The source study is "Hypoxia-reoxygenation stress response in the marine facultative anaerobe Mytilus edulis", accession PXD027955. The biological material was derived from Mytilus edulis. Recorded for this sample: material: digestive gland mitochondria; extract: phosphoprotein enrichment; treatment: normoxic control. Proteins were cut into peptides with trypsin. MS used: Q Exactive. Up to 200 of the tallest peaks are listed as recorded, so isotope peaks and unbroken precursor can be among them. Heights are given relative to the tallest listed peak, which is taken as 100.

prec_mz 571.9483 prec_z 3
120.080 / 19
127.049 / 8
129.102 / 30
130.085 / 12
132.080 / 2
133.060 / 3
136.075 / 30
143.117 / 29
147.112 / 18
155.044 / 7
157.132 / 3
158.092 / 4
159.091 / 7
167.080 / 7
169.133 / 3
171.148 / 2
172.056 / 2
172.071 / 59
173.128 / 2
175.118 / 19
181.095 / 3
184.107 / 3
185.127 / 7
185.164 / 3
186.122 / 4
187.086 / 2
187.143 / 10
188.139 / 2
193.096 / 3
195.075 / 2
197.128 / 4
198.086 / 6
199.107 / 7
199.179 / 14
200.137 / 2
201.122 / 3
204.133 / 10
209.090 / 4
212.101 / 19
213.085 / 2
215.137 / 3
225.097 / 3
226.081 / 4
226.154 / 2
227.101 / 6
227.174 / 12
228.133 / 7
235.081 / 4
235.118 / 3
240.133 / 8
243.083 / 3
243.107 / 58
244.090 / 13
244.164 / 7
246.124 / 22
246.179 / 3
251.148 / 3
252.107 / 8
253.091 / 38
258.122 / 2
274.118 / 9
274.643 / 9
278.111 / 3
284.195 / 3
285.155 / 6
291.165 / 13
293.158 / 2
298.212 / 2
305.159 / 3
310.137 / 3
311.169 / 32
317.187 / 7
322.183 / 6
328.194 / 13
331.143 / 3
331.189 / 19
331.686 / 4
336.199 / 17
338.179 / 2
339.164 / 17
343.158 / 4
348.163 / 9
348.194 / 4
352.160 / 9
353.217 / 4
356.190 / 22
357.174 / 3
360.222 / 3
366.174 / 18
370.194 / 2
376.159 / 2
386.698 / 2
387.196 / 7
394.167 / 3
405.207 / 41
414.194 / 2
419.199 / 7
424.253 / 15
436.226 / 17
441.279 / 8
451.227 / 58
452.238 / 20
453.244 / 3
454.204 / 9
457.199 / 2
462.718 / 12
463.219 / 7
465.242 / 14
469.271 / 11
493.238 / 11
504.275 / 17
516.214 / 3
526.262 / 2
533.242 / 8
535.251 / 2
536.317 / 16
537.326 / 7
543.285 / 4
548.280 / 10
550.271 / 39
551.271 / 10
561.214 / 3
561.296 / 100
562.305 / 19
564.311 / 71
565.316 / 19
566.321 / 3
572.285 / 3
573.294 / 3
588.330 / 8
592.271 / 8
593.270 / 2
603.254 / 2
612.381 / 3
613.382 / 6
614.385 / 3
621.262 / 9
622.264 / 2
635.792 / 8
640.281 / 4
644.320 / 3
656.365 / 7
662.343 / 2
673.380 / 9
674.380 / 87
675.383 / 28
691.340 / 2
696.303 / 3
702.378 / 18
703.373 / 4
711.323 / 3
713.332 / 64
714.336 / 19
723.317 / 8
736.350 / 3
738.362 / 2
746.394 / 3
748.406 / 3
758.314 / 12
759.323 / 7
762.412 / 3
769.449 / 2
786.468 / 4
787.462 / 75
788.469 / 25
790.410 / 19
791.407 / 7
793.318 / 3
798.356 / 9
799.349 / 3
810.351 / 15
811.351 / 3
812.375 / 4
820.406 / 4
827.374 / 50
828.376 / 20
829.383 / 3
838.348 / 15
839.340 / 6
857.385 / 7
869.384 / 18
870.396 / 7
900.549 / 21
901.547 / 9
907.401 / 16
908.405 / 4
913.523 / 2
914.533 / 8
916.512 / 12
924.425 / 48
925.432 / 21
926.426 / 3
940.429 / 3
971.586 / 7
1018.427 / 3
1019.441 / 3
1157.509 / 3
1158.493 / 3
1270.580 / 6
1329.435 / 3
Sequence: VVHDLPEPNYNNFR, 99%
PTMs: none
Formula: C77H112N22O23
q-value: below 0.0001
Order not shown by the fragments: V1-H3
Assigned peaks:
120.080,imm(F)
136.075,imm(Y)
158.092,y1-17
171.148,a2
175.118,y1
305.159,y2-17
322.183,y2
331.189,b6^2+
336.199,b3
352.160,int(VHD)
357.174,y5^2+
366.174,int(HDL)
376.159,int(NNF)
386.698,b7-18^2+
414.194,y6^2+
419.199,y3-17
436.226,y3
451.227,b4
454.204,y7-17^2+
462.718,y7^2+
463.219,y7^2+ isotope
465.242,int(VHDL)
533.242,y4-17
536.317,a5
550.271,y4
551.271,y4 isotope
564.311,b5
565.316,b5 isotope
566.321,b5 2nd isotope
696.303,y5-17
713.332,y5
714.336,y5 isotope
762.412,a7
790.410,b7
791.407,b7 isotope
810.351,y6-17
811.351,y6-17 isotope
827.374,y6
828.376,y6 isotope
829.383,y6 2nd isotope
907.401,y7-17
908.405,y7-17 isotope
924.425,y7
925.432,y7 isotope